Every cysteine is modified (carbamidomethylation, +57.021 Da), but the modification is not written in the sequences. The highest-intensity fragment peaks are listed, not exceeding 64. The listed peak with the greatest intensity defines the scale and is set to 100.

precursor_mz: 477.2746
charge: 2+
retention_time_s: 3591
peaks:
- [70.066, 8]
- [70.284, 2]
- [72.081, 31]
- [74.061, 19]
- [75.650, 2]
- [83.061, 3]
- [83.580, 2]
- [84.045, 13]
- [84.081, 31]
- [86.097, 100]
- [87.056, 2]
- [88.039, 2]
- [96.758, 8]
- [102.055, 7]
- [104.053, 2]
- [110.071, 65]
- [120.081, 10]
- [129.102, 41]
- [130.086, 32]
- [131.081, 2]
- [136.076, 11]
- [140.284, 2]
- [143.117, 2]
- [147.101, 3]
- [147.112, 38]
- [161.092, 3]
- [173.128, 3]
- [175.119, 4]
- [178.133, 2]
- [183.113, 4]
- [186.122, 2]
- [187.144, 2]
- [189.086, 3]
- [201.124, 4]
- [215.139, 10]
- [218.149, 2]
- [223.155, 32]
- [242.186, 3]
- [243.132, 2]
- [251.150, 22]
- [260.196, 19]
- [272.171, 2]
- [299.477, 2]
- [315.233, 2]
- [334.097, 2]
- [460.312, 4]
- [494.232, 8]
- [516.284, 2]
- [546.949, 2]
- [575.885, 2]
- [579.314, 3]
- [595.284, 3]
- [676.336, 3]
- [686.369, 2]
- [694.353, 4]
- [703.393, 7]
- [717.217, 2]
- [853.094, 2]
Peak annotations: imm V (72.081) | imm T (74.061) | imm Q-NH3 (84.045) | imm K-NH3 (84.081) | imm L/I (86.097) | imm D (88.039) | imm H (110.071) | y1-H2O (129.102) | y1-NH3 (130.086) | y1 (147.112) | int. TV-CO (173.128) | int. TV-H2O (183.113) | int. TV (201.124) | a2 (223.155) | y2-H2O (242.186) | b2 (251.150) | y2 (260.196) | y4 (460.312) | b4 (494.232) | b5 (595.284) | b6-H2O (676.336) | y6-NH3 (686.369) | b6 (694.353) | y6 (703.393)
Best match: HIQDTVLK [confident, 98%]
Elemental formula: C42H72N12O13
Monoisotopic mass: 952.5342 Da
Mass error: +0.5 ppm
Cleavages seen: 5 of 7

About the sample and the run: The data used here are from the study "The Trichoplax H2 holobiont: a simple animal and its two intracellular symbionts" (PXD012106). The sample material stems from Trichoplax sp. H2. Recorded for this sample: material: whole animals. Cleavage enzyme: trypsin. Spectra from Q Exactive, fragmentation method HCD.